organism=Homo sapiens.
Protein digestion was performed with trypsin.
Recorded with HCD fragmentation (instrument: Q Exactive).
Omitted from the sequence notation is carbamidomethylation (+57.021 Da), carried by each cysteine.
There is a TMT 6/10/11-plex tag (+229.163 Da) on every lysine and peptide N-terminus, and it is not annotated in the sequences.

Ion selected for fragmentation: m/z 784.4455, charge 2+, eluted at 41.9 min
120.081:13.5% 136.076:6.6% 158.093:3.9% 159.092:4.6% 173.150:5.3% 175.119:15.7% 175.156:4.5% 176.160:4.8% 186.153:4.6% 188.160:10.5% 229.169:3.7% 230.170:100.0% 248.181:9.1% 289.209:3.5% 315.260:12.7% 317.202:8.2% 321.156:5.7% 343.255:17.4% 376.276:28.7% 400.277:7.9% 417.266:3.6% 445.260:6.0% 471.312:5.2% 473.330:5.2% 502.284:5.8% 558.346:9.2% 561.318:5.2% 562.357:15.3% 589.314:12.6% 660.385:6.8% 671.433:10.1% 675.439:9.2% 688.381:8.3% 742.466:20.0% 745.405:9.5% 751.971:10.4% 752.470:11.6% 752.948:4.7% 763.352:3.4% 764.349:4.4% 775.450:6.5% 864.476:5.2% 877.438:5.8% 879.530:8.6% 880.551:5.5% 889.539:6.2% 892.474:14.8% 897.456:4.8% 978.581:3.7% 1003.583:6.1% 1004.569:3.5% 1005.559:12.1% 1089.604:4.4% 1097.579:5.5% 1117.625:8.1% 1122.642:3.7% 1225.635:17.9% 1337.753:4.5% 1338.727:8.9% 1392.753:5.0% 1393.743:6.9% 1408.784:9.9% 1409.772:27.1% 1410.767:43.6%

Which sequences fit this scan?
LGASLAFNNIYR - 99%

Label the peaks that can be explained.
175.119: y1, 897.456: y7, 1097.579: y9, 1225.635: y11, 343.255: b1, 400.277: b2, 471.312: b3, 558.346: b4, 671.433: b5, 742.466: b6, 889.539: b7, 1003.583: b8, 1117.625: b9, 158.093: y1-NH3, 321.156: y2-NH3, 315.260: a1, 775.450: prec-H2O++, 120.081: imm F, 136.076: imm Y, 230.170: tag ion

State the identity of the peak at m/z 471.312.
m/z 471.312 is identified as b3, representing the first 3 residues (LGA), charge 1+.

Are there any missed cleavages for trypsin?
None.

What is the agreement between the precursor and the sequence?
The calculated m/z is 784.4433, so the error is +2.8 ppm.